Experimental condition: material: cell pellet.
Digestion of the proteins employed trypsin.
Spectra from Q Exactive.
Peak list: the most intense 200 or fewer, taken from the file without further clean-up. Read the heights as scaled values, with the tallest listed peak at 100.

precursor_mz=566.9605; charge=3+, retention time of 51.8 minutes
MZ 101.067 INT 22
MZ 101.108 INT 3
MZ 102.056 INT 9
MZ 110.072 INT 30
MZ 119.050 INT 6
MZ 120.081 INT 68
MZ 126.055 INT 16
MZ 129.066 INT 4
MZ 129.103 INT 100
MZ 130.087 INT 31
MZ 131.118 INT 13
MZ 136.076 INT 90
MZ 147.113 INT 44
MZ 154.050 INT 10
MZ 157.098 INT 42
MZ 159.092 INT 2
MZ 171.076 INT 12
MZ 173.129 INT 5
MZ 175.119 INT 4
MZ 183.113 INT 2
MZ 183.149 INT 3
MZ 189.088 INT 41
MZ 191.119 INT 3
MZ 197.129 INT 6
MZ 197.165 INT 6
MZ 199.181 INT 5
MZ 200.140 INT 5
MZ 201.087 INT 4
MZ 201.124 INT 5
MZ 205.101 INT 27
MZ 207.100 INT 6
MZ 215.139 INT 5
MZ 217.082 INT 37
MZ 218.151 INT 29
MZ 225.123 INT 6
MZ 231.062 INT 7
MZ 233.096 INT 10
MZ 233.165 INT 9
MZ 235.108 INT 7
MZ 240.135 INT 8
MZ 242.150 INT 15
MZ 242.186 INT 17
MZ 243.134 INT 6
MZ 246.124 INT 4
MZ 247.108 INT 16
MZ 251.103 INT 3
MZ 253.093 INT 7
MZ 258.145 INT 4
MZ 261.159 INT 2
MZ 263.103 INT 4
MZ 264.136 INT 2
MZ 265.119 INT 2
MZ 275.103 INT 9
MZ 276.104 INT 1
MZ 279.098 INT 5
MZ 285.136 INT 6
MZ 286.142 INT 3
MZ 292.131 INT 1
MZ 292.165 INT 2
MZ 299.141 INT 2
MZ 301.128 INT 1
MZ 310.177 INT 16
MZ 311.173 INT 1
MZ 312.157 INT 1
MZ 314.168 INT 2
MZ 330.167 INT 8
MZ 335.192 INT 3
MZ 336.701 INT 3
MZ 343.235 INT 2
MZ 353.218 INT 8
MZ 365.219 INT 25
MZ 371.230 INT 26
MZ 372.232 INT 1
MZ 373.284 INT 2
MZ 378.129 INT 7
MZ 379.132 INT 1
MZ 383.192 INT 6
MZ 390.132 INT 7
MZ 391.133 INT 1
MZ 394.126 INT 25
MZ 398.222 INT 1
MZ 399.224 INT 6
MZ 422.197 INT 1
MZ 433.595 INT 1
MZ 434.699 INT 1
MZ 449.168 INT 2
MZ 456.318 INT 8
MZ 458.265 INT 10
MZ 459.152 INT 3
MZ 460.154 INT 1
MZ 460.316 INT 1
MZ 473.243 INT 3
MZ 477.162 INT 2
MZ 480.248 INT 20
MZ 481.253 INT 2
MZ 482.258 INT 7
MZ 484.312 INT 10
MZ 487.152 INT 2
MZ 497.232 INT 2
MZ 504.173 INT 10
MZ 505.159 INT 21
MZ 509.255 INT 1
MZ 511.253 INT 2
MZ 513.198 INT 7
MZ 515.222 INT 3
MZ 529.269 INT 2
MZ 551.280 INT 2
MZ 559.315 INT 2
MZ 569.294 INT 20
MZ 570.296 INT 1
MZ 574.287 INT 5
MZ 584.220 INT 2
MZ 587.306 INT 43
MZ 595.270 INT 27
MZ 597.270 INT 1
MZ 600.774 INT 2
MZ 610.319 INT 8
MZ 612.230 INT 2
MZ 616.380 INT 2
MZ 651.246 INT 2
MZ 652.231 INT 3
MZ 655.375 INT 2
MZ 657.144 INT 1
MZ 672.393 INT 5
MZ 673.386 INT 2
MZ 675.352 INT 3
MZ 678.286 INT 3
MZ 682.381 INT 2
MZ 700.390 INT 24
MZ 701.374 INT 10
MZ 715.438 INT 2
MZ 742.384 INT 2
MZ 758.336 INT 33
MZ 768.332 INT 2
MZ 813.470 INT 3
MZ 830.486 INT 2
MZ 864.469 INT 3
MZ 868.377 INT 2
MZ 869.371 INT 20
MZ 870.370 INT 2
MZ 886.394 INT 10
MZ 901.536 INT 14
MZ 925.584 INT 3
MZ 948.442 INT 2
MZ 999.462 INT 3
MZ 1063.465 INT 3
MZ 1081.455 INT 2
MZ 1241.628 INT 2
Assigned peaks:
* 129.103 = y1-H2O
* 136.076 = immonium Y
* 120.081 = immonium F
* 147.113 = y1
* 587.306 = b5
* 189.088 = a2
* 217.082 = b2
* 758.336 = y6
* 130.087 = y1-NH3
* 218.151 = y2
* 595.270 = y5
* 371.230 = EIK internal
* 365.219 = y3
* 394.126 = YDD internal
* 700.390 = b6
* 101.067 = y2-NH3^2
* 869.371 = y7-NH3
* 569.294 = b5-H2O
* 480.248 = y4
* 242.186 = IK internal
* 242.150 = IQ internal
* 484.312 = IKEI internal
* 886.394 = y7
* 458.265 = b4
* 102.056 = immonium E
* 330.167 = b3
* 240.135 = KE-H2O internal
* 353.218 = EIK-H2O internal
* 610.319 = b10^2
* 378.129 = DDF internal
* 231.062 = DD internal
* 235.108 = DF-CO internal
* 243.134 = EI internal
* 225.123 = EI-H2O internal
* 279.098 = YD internal
* 200.140 = y2-H2O
* 215.139 = EI-CO internal
* 201.124 = y2-NH3
* 672.393 = a6
* 258.145 = KE internal
* 263.103 = DF internal
* 813.470 = b7
* 101.108 = immonium K
* 251.103 = YD-CO internal
* 481.253 = y4 iso1
* 868.377 = y7-H2O
* 264.136 = QY-CO internal
* 682.381 = b6-H2O
* 183.113 = y3^2
* 870.370 = y7-NH3 iso1
* 449.168 = DDFA internal
* 434.699 = y7-H2O^2
* 312.157 = b3-H2O
* 372.232 = EIK internal iso1
* 570.296 = b5-H2O iso1
* 292.131 = QY internal
* 379.132 = DDF internal iso1
Peptide: SEIKEIIQYDDFAK
Confidence: 0.99
Molecular formula: C77H119N17O26 | Monoisotopic mass: 1697.8512 Da | Cleavages seen: 12 of 13 | Observed mass: 1697.860 Da | Order taken from the database: S1-E2